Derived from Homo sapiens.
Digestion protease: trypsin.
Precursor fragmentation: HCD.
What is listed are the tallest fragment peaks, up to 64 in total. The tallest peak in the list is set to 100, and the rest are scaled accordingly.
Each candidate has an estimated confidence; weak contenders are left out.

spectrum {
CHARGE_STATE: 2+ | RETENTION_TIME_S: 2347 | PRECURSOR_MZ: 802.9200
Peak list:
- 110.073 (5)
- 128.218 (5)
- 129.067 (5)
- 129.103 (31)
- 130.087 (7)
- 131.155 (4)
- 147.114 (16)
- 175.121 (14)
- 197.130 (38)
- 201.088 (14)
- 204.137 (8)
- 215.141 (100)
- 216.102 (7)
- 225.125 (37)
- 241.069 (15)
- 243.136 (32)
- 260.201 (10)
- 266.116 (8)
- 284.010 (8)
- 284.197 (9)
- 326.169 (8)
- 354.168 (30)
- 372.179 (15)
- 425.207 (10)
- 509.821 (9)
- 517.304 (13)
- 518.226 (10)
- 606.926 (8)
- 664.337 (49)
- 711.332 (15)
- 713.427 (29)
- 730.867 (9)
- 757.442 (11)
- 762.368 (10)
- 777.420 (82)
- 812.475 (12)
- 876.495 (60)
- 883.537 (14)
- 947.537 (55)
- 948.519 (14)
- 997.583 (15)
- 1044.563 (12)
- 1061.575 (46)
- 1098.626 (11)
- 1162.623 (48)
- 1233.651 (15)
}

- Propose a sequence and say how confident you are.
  {"EIEATNAVLM(ox)EQIK": "99%"}

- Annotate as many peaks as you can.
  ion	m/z
a2	215.141
y6	777.420
y7	876.495
y8	947.537
y5	664.337
y10	1162.623
y9	1061.575
b2-H2O	225.125
b2	243.136
y1-H2O	129.103
b3-H2O	354.168
y6-CH4SO	713.427
y1	147.114
y11	1233.651
y9-CH4SO	997.583
b7-H2O	711.332
b3	372.179
int EA	201.088
y8-CH4SO	883.537
y4	517.304
y9-NH3	1044.563
y10-CH4SO	1098.626
y2	260.201
b4-H2O	425.207
int AVL	284.197
int TN	216.102
y1-NH3	130.087

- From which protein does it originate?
  RanBP2-like and GRIP domain-containing protein 3 (RGPD3, A6NKT7), residues 1675 to 1688; it is shared, with other genes numbering 2.

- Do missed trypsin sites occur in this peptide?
  No missed sites.